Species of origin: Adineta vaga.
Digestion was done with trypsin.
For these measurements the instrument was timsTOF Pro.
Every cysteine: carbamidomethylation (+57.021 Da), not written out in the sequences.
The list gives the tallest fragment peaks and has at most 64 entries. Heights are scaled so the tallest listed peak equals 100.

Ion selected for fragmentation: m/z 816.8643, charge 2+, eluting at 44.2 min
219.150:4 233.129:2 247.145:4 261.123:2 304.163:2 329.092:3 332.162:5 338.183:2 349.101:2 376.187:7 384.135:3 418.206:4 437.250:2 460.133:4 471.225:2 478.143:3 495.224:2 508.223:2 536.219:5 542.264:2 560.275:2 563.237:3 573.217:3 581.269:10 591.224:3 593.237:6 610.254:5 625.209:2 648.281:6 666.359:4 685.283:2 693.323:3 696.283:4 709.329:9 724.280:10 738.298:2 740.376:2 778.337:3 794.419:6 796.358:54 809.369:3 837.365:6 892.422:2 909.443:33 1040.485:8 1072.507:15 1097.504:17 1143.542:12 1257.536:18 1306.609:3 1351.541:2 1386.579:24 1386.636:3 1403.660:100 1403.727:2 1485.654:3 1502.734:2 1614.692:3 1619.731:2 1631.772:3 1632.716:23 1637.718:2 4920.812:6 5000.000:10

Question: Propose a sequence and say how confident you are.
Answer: FVECGMISQYNER
Posterior probability: 99%

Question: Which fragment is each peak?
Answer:
* 304.163 = y2
* 418.206 = y3
* 581.269 = y4
* 709.329 = y5
* 796.358 = y6
* 909.443 = y7
* 1040.485 = y8
* 1097.504 = y9
* 1257.536 = y10
* 1386.579 = y11
* 1485.654 = y12
* 247.145 = b2
* 376.187 = b3
* 536.219 = b4
* 593.237 = b5
* 724.280 = b6
* 837.365 = b7
* 892.422 = y7-NH3
* 685.283 = y11-NH3++
* 219.150 = a2
* 508.223 = a4
* 696.283 = a6
* 809.369 = a7
* 1632.716 = prec
* 332.162 = internal MIS
* 349.101 = internal CGM
* 478.143 = internal ECGM

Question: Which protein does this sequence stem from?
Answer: 15-oxoprostaglandin 13-reductase (QVE165_LOCUS27071, A0A814Y483, Adineta steineri), residues 254 to 266 (other genes whose proteins hold it: 4).

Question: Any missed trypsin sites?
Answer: There are none.